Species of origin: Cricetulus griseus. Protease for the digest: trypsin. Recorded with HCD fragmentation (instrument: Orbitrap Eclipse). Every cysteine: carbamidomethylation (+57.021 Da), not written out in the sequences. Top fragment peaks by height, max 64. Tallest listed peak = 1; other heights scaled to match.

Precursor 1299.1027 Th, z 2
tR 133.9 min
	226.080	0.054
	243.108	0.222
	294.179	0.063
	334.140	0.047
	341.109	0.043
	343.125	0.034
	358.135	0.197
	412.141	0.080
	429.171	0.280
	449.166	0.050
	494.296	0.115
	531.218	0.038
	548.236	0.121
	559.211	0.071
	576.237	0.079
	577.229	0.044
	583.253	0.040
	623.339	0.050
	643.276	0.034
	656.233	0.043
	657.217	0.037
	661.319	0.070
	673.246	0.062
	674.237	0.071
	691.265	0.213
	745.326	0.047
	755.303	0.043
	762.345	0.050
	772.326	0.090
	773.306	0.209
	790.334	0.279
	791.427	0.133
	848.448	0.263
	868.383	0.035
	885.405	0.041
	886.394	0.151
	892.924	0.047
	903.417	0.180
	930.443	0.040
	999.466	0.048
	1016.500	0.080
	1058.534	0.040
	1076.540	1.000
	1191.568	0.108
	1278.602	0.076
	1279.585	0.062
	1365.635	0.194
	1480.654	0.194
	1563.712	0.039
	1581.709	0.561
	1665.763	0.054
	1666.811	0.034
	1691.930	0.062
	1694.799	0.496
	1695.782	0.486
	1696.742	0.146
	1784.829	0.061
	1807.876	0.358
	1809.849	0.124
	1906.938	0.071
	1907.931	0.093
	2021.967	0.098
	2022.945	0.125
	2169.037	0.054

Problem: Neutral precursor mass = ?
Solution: Result 2596.191 Da; calc: (m/z − 1.00728) × 2.

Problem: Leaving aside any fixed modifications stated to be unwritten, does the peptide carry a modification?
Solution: Negative.

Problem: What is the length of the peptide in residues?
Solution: It has 24 residues.

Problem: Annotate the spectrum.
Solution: 294.179 [y2+ +FK], 494.296 [y4+ +SL], 623.339 [y5+ +E], 791.427 [y7+ +PA], 848.448 [y8+ +G], 1076.540 [y10+ +PM], 1191.568 [y11+ +D], 1278.602 [y12+ +S], 1365.635 [y13+ +S], 1480.654 [y14+ +D], 1581.709 [y15+ +T], 1694.799 [y16+ +I], 1807.876 [y17+ +I], 1906.938 [y18+ +V], 2021.967 [y19+ +D], 2169.037 [y20+ +F], 243.108 [b2+ +NQ], 358.135 [b3+ +D], 429.171 [b4+ +A], 576.237 [b5+ +F], 691.265 [b6+ +D], 790.334 [b7+ +V], 903.417 [b8+ +I], 1016.500 [b9+ +I], 1058.534 [y10-H2O+], 226.080 [b2-NH3+], 341.109 [b3-NH3+], 412.141 [b4-NH3+], 559.211 [b5-NH3+], 674.237 [b6-NH3+], 772.326 [b7-H2O+], 773.306 [b7-NH3+], 885.405 [b8-H2O+], 886.394 [b8-NH3+], 999.466 [b9-NH3+], 762.345 [a7+], 334.140 [int. DAF], 449.166 [int. DAFD], 583.253 [int. PMGPAE], 1907.931 [y18+ iso1]

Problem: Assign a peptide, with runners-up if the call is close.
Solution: NQDAFDVIITDSSDPMGPAESLFK (0.99)

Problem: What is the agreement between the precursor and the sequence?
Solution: The calculated m/z comes out at 1299.1074, for an error of -3.6 ppm.